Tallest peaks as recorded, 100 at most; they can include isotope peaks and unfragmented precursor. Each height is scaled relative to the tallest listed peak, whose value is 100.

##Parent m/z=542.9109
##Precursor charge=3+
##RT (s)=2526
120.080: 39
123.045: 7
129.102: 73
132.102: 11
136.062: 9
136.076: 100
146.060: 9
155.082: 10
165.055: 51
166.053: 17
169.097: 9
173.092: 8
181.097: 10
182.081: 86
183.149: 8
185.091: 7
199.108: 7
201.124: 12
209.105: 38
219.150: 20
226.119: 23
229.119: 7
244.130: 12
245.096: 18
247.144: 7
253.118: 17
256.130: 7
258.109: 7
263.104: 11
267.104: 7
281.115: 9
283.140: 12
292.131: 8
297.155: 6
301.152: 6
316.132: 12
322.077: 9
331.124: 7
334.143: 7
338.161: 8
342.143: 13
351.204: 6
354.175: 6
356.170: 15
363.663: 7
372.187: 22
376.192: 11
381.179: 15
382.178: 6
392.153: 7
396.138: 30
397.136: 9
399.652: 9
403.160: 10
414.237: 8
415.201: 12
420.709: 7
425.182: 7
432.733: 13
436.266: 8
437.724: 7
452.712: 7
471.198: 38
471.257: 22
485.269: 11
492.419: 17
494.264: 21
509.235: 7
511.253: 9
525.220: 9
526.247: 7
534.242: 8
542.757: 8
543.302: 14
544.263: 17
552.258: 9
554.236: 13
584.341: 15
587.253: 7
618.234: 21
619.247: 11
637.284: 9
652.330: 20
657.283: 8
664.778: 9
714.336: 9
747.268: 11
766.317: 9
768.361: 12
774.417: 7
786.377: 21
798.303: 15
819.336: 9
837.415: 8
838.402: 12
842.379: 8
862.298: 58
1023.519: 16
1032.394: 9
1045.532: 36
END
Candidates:
  HAFDM[Oxidation]EDLGDKAVY [very strong, 99%]
Modifications: oxidation on M5; Calculated mass: 1625.7032 Da; Error: +4.7 ppm; Share of listed intensity explained: 34%; Protein's organism: Homo sapiens; Measured neutral mass: 1625.711 Da
Annotation: 182.081 y1 +Y, 652.330 y6, 209.105 b2 +HA, 356.170 b3 +F, 471.198 b4 +D, 618.234 b5 +M[Oxidation], 747.268 b6 +E, 862.298 b7 +D, 1032.394 b9 +LG, 338.161 b3-H2O, 554.236 b5-CH4SO, 798.303 b7-CH4SO, 664.778 b12-H2O(2+), 301.152 int(GDK), 372.187 int(GDKA), 414.237 int(LGDK), 120.080 imm(F), 136.076 imm(Y)

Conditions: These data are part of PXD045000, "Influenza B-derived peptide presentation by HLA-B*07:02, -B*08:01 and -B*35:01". This one is from Homo sapiens. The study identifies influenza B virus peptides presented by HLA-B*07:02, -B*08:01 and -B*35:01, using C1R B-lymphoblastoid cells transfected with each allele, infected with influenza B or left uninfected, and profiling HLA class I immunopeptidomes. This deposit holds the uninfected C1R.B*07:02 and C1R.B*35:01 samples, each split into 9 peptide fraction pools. Sample conditions: strain: C1R.B*35:01; material: B-lymphoblastoid cells; genotype: transfected with HLA-B*35:01; treatment: uninfected; extract: HLA class I peptides immunopurified with W6/32 antibody; fraction: pool 2. Protease treatment was omitted before the peptides were measured. Measurements were performed with Q Exactive as the instrument.